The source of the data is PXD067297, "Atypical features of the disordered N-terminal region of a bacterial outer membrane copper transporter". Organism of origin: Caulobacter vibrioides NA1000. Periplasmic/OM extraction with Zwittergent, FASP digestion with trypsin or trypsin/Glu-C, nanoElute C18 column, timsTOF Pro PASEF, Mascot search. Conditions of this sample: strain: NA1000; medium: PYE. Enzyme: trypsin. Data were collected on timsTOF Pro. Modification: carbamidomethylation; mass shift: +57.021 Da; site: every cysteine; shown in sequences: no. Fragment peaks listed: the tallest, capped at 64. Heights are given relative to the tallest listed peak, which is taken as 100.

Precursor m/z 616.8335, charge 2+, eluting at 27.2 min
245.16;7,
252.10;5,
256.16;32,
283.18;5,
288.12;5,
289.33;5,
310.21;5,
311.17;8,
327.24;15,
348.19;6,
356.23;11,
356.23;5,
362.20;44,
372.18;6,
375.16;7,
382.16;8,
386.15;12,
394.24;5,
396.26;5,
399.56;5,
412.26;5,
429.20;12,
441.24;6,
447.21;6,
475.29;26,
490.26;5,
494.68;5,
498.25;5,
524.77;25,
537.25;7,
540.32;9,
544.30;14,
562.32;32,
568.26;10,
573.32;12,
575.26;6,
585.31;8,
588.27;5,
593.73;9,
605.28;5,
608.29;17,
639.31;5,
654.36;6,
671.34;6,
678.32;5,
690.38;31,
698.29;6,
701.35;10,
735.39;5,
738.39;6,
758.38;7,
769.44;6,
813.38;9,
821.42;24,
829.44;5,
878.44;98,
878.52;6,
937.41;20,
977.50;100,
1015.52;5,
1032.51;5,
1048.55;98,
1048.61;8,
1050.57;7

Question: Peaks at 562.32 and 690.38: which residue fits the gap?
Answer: The gap equals 128.06 and corresponds to glutamine (Q), which has a residue mass of 128.06.

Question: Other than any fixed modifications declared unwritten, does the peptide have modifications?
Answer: None to report.

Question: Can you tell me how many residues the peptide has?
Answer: Peptide length = 12 residues.

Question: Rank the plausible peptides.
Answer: AIAVGMQSISQK
Probability correct: 99%

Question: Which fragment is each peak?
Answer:
977.50	y9
878.44	y8
1048.55	y10
362.20	y3
256.16	b3
562.32	y5
690.38	y6
475.29	y4
524.77	y10++
821.42	y7
758.38	b8
671.34	b7
412.26	b5
394.24	b5-H2O

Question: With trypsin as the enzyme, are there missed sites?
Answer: None were missed.